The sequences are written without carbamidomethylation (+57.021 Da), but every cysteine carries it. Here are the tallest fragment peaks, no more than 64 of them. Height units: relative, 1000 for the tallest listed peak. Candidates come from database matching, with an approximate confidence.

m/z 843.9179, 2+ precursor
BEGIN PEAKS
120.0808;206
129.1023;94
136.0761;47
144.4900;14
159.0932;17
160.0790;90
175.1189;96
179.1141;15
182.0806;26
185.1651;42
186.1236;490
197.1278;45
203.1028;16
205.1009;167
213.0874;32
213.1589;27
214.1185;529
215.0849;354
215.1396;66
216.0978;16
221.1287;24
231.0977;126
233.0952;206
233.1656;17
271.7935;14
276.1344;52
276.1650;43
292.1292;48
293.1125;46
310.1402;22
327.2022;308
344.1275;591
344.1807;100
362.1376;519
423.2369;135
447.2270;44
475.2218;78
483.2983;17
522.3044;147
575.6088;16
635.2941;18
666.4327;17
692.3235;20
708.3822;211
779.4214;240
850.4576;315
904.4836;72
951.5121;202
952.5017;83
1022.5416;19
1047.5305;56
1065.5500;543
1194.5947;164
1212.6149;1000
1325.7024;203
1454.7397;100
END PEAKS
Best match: MTEIFNTAAWVFTR
P(correct): 0.99
PTMs: none; Mass error: -1.4 ppm; Share of listed intensity explained: 72%; Bonds covered: 12 of 13; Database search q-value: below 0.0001; Precursor neutral mass: 1685.821 Da; Residues whose order the peaks leave open: M1-T2
What each peak is:
ion	m/z
y1	175.1189
y2	276.1650
y3	423.2369
y4	522.3044
y5	708.3822
y6	779.4214
y7	850.4576
y8	951.5121
y9	1065.5500
y10	1212.6149
y11	1325.7024
y12	1454.7397
b2	233.0952
b3	362.1376
b4	475.2218
y9-H2O	1047.5305
y10-H2O	1194.5947
b2-H2O	215.0849
b3-H2O	344.1275
a2	205.1009
a4	447.2270
int(TE-CO)	203.1028
int(TE-H2O)	213.0874
int(NT)	216.0978
int(TE)	231.0977
int(TEI)	344.1807
imm. F	120.0808
imm. W	159.0932

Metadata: organism=Nitrososphaera viennensis EN76. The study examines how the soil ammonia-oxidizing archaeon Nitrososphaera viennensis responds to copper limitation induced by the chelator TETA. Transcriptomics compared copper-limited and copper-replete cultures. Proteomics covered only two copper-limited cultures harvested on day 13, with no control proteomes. Recorded for this sample: strain: EN76; material: cells; treatment: copper limitation (TETA chelator); time: 13 days; extract: TRIzol protein extract. Digestion: trypsin. Acquired on Q Exactive Plus. These are deconvoluted peaks, so an ion of higher charge, the precursor included, can appear at its 1+ m/z.